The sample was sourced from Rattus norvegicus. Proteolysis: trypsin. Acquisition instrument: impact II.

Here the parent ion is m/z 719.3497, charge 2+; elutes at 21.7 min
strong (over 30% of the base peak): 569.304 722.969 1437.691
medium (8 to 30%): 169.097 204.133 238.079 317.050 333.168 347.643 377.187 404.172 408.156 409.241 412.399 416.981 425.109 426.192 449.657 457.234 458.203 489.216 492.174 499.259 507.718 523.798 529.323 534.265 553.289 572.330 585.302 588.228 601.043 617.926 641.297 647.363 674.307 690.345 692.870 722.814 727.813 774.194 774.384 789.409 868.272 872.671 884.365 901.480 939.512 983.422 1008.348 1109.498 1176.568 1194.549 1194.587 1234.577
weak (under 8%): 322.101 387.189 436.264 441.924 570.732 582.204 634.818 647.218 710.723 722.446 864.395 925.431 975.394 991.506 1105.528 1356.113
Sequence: REFTDSQLQEGK
Estimated confidence: 0.90
Modified residues: none; Theoretical neutral mass: 1436.6896 Da; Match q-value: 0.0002; Source protein: Transgelin (Tagln, P31232); Protein positions: 161-172; Taxon: Rattus norvegicus
What each peak is:
| m/z | ion |
|---|---|
| 204.133 | y2 |
| 534.265 | b4 |
| 641.297 | y11 2+ |
| 789.409 | y7 |
| 864.395 | b7 |
| 1105.528 | b9 |
| 1234.577 | b10 |
| 1437.691 | prec |